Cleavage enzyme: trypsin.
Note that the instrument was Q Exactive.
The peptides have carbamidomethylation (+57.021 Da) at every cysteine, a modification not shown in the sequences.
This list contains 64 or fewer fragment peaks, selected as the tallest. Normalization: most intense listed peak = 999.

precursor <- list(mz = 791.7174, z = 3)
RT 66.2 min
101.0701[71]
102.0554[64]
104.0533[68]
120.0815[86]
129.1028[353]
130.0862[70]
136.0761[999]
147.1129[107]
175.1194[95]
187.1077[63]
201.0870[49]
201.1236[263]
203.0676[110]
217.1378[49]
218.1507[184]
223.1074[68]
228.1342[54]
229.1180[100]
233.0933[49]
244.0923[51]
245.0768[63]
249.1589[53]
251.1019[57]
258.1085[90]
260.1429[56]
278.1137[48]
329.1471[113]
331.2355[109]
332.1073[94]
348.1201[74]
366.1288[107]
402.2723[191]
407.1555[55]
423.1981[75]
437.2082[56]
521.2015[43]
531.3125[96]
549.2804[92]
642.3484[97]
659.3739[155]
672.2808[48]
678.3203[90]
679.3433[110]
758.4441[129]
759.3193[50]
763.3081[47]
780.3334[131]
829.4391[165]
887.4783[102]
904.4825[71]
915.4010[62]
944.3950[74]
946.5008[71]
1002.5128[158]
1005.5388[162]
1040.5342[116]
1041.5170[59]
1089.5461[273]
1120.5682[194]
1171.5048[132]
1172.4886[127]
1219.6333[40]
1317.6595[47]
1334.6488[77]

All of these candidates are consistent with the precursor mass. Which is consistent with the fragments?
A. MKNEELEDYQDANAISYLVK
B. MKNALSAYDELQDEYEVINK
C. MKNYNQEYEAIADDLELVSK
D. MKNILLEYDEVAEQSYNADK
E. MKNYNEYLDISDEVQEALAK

E

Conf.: 0.99
Peak annotations:
101.0701	immonium Q
102.0554	immonium E
104.0533	immonium M
129.1028	y1-H2O
130.0862	y1-NH3
136.0761	immonium Y
147.1129	y1
201.0870	int EA
201.1236	y2-NH3
203.0676	int SD
218.1507	y2
228.1342	int VQ
229.1180	int LD
244.0923	int NE
245.0768	int DE
258.1085	int QE
260.1429	b2
278.1137	int NY
329.1471	int QEA
331.2355	y3
332.1073	int SDE
402.2723	y4
407.1555	int YNE
521.2015	int NYNE
531.3125	y5
642.3484	y6-NH3
659.3739	y6
758.4441	y7
763.3081	b6-NH3
780.3334	b6
887.4783	y8
1002.5128	y9
1089.5461	y10
1171.5048	b9
1317.6595	y12